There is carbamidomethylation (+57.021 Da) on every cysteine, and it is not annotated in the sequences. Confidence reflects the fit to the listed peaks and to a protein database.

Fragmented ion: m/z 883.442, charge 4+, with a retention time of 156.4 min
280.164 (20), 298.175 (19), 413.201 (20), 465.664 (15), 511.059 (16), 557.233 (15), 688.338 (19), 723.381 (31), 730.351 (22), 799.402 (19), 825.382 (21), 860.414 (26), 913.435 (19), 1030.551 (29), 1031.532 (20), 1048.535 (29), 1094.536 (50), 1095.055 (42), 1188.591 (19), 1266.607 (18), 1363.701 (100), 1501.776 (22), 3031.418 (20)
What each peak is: {"y12": 1363.701, "y19(2+)": 1094.536, "y6": 723.381, "y9": 1048.535, "b8": 860.414, "internal PVT-H2O": 280.164, "internal PVT": 298.175}
Assignment: LNATSEMIPVTWPEFSNIHPFAPLDQTVGYR 60%
Precursor neutral mass: 3529.739 Da

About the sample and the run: The origin of the sample is Cupriavidus metallidurans CH34. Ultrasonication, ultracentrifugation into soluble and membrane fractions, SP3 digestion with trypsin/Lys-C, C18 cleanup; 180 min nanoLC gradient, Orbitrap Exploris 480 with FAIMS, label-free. The sample: medium: Tris-buffered mineral salt medium with sodium gluconate. Proteins were cut into peptides with trypsin. Instrument and fragmentation method: Orbitrap Exploris 480, HCD.